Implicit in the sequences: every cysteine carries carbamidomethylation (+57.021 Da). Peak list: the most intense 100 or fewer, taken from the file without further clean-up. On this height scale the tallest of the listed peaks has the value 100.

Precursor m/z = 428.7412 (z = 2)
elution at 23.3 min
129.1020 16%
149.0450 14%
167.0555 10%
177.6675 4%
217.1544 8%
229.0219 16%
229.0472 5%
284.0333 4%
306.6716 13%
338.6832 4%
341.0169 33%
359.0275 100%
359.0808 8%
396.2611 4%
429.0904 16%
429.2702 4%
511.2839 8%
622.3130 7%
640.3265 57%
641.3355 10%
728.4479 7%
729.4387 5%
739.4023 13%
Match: KDIGPEVV
Match confidence: highly likely, 90%
Modifications: none
Chemical formula: C38H65N9O13
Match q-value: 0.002
Organism: Homo sapiens
Observed mass: 855.468 Da
Order not fixed by the main ion series: K1-P5
Fragment assignments:
m/z 217.1544: y2
m/z 511.2839: b5
m/z 622.3130: b6-H2O
m/z 640.3265: b6
m/z 641.3355: b6 iso1
m/z 739.4023: b7

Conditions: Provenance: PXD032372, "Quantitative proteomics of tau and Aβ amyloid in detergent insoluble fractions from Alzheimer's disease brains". This sample is of Homo sapiens origin. Proteins were proteolysed with Lys-N. Setup: Orbitrap Eclipse, HCD.